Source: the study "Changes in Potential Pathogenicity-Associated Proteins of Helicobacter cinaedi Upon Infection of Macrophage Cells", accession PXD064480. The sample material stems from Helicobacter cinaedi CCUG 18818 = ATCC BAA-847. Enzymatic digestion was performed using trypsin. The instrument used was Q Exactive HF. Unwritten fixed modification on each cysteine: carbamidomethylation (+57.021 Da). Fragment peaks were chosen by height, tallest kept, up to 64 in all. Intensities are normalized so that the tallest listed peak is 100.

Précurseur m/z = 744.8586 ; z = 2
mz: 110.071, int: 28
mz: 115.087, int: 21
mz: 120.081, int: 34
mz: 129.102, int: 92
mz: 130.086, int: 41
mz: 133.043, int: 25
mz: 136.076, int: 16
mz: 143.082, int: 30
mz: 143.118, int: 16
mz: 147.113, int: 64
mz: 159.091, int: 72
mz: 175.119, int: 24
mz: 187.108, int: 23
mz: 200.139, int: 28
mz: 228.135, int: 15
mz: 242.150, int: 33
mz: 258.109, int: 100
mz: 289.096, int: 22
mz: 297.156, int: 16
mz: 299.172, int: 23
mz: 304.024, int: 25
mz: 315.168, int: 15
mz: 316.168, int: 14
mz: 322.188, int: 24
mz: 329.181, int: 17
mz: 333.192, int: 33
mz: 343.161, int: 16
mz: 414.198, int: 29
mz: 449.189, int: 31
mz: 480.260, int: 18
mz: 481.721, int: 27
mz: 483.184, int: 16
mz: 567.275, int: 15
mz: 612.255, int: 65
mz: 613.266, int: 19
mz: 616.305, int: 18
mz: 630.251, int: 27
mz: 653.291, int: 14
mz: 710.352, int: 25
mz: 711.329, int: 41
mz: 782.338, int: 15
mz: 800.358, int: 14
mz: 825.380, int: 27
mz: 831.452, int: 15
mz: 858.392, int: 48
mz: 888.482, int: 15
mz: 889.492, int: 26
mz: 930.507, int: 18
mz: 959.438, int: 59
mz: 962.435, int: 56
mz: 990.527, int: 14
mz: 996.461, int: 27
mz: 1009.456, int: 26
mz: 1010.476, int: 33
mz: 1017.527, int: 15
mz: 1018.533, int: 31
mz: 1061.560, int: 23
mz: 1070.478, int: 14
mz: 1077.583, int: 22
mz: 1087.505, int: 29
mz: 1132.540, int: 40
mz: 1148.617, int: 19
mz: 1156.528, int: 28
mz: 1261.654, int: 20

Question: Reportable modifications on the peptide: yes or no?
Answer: Negative.

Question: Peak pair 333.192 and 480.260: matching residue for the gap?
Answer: It works out to 147.068, which fits phenylalanine (F) (residue mass 147.068).

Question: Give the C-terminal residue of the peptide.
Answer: Lysine, K.

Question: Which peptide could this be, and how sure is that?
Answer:
#1 AADVGIHDTEFWK (0.99)

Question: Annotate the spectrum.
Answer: 110.071 -> Imm-H | 115.087 -> a2 | 120.081 -> Imm-F | 129.102 -> y1-H2O | 130.086 -> y1-NH3 | 143.082 -> b2 | 147.113 -> y1 | 159.091 -> Imm-W | 258.109 -> b3 | 316.168 -> y2-NH3 | 333.192 -> y2 | 343.161 -> internal ADVG | 414.198 -> b5 | 480.260 -> y3 | 481.721 -> y7^2+ | 483.184 -> internal HDTE | 616.305 -> y10^2+ | 710.352 -> y5 | 825.380 -> y6 | 962.435 -> y7 | 1009.456 -> b10 | 1132.540 -> y9 | 1156.528 -> b11

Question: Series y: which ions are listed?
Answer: y1, y2, y3, y5, y6, y7, y9 and y10.